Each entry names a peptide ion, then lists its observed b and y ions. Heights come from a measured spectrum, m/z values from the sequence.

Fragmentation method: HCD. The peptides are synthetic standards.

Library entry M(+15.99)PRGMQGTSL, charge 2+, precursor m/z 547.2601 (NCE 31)
132.102 40 y(1)
219.134 100 y(2)
320.182 10 y(3)
438.197 13 b(8)(2+)
589.258 24 b(5)
717.317 30 b(6)
774.339 52 b(7)
875.386 72 b(8)
962.418 39 b(9)

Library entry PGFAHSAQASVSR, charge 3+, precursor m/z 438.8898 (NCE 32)
155.081 39 b(2)
175.119 41 y(1)
255.627 60 b(5)(2+)
262.151 23 y(2)
299.143 53 b(6)(2+)
302.150 16 b(3)
334.661 21 b(7)(2+)
361.219 19 y(3)
373.187 22 b(4)
398.690 23 b(8)(2+)
448.251 88 y(4)
471.741 46 y(9)(2+)
507.260 22 y(10)(2+)
510.246 16 b(5)
519.289 100 y(5)
580.794 14 y(11)(2+)
609.305 71 y(12)(2+)
647.347 77 y(6)
668.315 12 b(7)
718.384 56 y(7)
796.374 16 b(8)
805.416 88 y(8)
942.475 14 y(9)

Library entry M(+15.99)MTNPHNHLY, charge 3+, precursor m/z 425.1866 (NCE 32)
182.081 100 y(1)
279.083 17 b(2)
295.165 28 y(2)
342.167 8 y(5)(2+)
390.693 16 y(6)(2+)
421.668 6 b(7)(2+)
432.224 20 y(3)
546.267 15 y(4)
683.326 24 y(5)
780.379 38 y(6)
842.328 11 b(7)

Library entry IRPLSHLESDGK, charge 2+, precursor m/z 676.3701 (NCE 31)
147.113 68 y(1)
204.134 100 y(2)
270.192 53 b(2)
352.714 57 b(6)(2+)
406.193 58 y(4)
535.236 66 y(5)
574.807 75 b(10)(2+)
704.420 64 b(6)
1082.548 77 y(10)
1148.606 73 b(10)

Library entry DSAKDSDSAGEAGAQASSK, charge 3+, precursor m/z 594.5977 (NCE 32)
147.113 9 y(1)
203.066 22 b(2)
321.177 14 y(3)
360.188 14 y(8)(2+)
392.214 17 y(4)
403.662 5 b(8)(2+)
439.180 5 b(9)(2+)
467.691 4 b(10)(2+)
517.225 6 b(5)
520.273 18 y(5)
532.212 7 b(11)(2+)
591.310 19 y(6)
604.257 6 b(6)
648.331 100 y(7)
719.368 63 y(8)
790.363 12 y(17)(2+)
806.316 14 b(8)
848.411 8 y(9)
877.353 15 b(9)
905.432 11 y(10)
934.375 29 b(10)
1063.417 14 b(11)

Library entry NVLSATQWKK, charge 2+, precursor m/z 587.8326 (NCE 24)
214.119 53 b(2)
275.208 3 y(2)
327.203 21 b(3)
414.235 5 b(4)
424.735 1 y(7)(2+)
461.287 3 y(3)
481.277 45 y(8)(2+)
530.811 10 y(9)(2+)
586.320 1 b(6)
589.346 3 y(4)
690.393 10 y(5)
714.378 2 b(7)
761.430 13 y(6)
848.462 69 y(7)
900.457 3 b(8)
961.547 100 y(8)
1028.552 3 b(9)

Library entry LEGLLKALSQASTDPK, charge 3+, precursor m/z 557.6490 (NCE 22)
147.113 3 y(1)
243.134 39 b(2)
244.166 38 y(2)
300.155 6 b(3)
359.193 2 y(3)
373.688 4 y(7)(2+)
413.239 5 b(4)
417.204 5 y(8)(2+)
460.240 2 y(4)
463.289 2 b(9)(2+)
526.324 4 b(5)
527.319 5 b(10)(2+)
547.272 10 y(5)
562.837 5 b(11)(2+)
573.312 6 y(11)(2+)
606.353 2 b(12)(2+)
618.309 12 y(6)
629.854 16 y(12)(2+)
714.391 19 b(14)(2+)
714.906 100 y(14)(2+)
746.368 4 y(7)
779.428 16 y(15)(2+)
833.400 3 y(8)
838.540 6 b(8)
925.572 2 b(9)

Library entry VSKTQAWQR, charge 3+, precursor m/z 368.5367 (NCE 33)
175.119 39 y(1)
187.108 2 b(2)
303.178 20 y(2)
459.251 7 y(7)(2+)
489.257 32 y(3)
502.767 7 y(8)(2+)
560.294 46 y(4)
615.346 2 b(6)
688.353 37 y(5)
789.400 100 y(6)

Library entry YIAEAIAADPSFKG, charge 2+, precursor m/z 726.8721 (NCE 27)
204.134 11 y(2)
277.155 68 b(2)
348.192 31 b(3)
351.203 6 y(3)
361.179 1 y(7)(2+)
438.235 3 y(4)
477.234 18 b(4)
488.759 1 y(10)(2+)
535.287 100 y(5)
548.271 33 b(5)
588.798 1 y(12)(2+)
645.340 1 y(13)(2+)
650.314 18 y(6)
661.356 11 b(6)
721.352 31 y(7)
732.393 5 b(7)
792.389 73 y(8)
803.430 2 b(8)
905.473 46 y(9)
918.457 3 b(9)
976.510 40 y(10)
1102.542 1 b(11)
1105.552 24 y(11)
1176.589 80 y(12)
1249.610 1 b(12)
1289.674 2 y(13)

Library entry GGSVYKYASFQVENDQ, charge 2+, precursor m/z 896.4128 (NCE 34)
115.050 3 b(2)
147.076 100 y(1)
202.082 39 b(3)
262.103 97 y(2)
301.151 36 b(4)
376.146 35 y(3)
457.224 1 b(9)(2+)
464.214 26 b(5)
505.189 11 y(4)
530.759 2 b(10)(2+)
592.309 16 b(6)
594.788 3 b(11)(2+)
604.257 8 y(5)
644.322 5 b(12)(2+)
755.372 33 b(7)
826.409 37 b(8)
913.441 24 b(9)
1060.510 18 b(10)
1188.568 22 b(11)
1287.637 8 b(12)
1328.612 3 y(11)
1416.679 5 b(13)
1491.675 2 y(12)
1530.722 1 b(14)
1645.749 1 b(15)

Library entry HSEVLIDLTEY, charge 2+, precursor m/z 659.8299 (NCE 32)
182.081 36 y(1)
225.098 11 b(2)
283.650 2 b(5)(2+)
311.124 6 y(2)
340.192 6 b(6)(2+)
354.141 9 b(3)
397.706 5 b(7)(2+)
412.171 6 y(3)
453.209 32 b(4)
504.772 8 b(9)(2+)
566.293 72 b(5)
569.293 1 b(10)(2+)
679.377 53 b(6)
794.404 100 b(7)
907.488 24 b(8)
965.519 1 y(8)
1008.536 10 b(9)
1137.579 5 b(10)

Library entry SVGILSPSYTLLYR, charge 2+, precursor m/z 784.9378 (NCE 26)
175.119 5 y(1)
187.108 11 b(2)
244.129 25 b(3)
338.182 5 y(2)
357.213 35 b(4)
451.266 3 y(3)
470.297 8 b(5)
506.777 8 y(8)(2+)
550.293 5 y(9)(2+)
557.329 5 b(6)
665.398 4 y(5)
915.493 5 y(7)
1012.546 100 y(8)
1099.578 95 y(9)
1212.662 74 y(10)
1382.768 12 y(12)